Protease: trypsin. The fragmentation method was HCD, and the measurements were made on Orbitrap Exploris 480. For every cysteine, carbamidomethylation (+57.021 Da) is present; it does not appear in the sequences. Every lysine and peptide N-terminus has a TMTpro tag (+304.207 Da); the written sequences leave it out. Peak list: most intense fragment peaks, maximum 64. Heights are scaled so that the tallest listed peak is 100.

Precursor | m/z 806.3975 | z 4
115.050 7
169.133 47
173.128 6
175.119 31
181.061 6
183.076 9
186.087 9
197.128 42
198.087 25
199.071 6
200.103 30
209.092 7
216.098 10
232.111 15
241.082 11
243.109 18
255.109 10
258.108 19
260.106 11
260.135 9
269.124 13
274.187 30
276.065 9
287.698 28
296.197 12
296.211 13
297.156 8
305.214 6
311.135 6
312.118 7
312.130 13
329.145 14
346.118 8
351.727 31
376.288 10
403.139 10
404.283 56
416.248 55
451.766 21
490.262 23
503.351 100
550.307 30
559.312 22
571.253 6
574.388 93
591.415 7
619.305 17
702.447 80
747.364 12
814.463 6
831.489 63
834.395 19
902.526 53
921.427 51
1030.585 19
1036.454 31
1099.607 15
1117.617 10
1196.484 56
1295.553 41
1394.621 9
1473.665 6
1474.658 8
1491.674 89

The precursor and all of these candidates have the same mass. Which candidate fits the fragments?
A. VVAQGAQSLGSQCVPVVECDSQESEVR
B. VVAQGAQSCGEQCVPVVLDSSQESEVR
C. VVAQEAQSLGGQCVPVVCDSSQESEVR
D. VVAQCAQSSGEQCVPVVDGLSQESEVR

Select C (VVAQEAQSLGGQCVPVVCDSSQESEVR).

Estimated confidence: 99%
Assigned peaks:
  175.119 y1
  274.187 y2
  490.262 y4
  619.305 y5
  747.364 y6
  834.395 y7
  921.427 y8
  1036.454 y9
  1196.484 y10
  1295.553 y11
  1394.621 y12
  1491.674 y13
  404.283 b1
  503.351 b2
  574.388 b3
  702.447 b4
  831.489 b5
  902.526 b6
  1030.585 b7
  1117.617 b8
  1473.665 y13-H2O
  1474.658 y13-NH3
  814.463 b5-NH3
  1099.607 b8-H2O
  376.288 a1
  115.050 int. GG
  169.133 int. VP-CO
  186.087 int. GQ
  197.128 int. VP
  198.087 int. QS-H2O
  200.103 int. AQ
  216.098 int. QS
  232.111 int. CV-CO
  243.109 int. GGQ
  258.108 int. QE
  260.106 int. CV
  276.065 int. CD
  296.197 int. VPV
  311.135 int. AQE-H2O
  329.145 int. AQE
  346.118 int. GQC
  403.139 int. GGQC
  571.253 int. PVVCD
  305.214 tag ion